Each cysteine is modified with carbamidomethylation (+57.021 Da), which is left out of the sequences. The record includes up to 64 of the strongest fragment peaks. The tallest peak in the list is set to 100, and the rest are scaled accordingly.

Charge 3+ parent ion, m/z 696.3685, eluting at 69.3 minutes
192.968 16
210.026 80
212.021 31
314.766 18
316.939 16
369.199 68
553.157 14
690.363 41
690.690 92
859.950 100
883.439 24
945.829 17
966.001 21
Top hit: RQLRPYYNLPSKSDHGR
Certainty: 60%
Annotation: 369.199 y3; 690.363 precursor-H2O(3+); 690.690 precursor-NH3(3+); 859.950 b14(2+); 883.439 y8; 966.001 y16(2+)

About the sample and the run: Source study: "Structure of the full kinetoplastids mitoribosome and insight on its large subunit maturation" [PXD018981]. Species in the dataset: Leishmania tarentolae and Trypanosoma cruzi cruzi. Proteolytic enzyme: trypsin. Which instrument? Q Exactive.